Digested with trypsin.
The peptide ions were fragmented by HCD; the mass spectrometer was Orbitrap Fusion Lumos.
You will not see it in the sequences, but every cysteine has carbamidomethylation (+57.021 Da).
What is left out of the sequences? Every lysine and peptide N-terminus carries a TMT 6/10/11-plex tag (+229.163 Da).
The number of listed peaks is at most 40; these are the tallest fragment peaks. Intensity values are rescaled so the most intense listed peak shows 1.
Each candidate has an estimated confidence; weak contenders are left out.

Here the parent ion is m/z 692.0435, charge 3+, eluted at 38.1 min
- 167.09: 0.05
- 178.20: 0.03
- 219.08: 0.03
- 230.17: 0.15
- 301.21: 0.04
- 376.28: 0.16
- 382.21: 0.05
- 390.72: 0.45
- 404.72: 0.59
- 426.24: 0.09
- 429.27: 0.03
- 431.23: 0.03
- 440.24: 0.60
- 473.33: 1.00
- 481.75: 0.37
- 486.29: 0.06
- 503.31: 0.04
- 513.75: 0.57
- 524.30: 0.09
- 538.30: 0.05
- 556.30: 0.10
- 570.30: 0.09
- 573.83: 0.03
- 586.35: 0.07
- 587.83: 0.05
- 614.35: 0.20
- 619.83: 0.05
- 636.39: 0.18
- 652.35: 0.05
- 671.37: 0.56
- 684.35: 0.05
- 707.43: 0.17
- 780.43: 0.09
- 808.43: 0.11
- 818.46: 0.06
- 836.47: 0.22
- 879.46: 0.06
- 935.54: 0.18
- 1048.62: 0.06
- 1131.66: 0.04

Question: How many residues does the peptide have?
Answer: The peptide is 16 residues long.

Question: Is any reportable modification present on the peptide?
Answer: Yes. Mods: oxidation on M9.

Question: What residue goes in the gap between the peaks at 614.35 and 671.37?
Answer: The separation is 57.02, consistent with glycine (G) at residue mass 57.02.

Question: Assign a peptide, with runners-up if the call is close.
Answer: AAGGQGHAM[+15.9949]IVEAYPK
Confidence: confident, 99%

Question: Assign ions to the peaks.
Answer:
- y1, 376.28
- y2, 473.33
- y3, 636.39
- y4, 707.43
- y5, 836.47
- y6, 935.54
- y7, 1048.62
- b1, 301.21
- b3, 429.27
- b4, 486.29
- b5, 614.35
- b6, 671.37
- b7, 808.43
- b7++, 404.72
- b8, 879.46
- b8++, 440.24
- b9++, 513.75
- b10++, 570.30
- b11++, 619.83
- b12++, 684.35
- y5-H2O, 818.46
- y8-CH4SO, 1131.66
- b8-H2O++, 431.23
- a5, 586.35
- a7, 780.43
- int(AM[+15.9949]), 219.08
- tag ion, 230.17

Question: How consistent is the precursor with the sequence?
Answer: That is an error of +0.2 ppm, since the calculated m/z is 692.0434.

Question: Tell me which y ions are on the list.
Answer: y1, y2, y3, y4, y5, y6 and y7.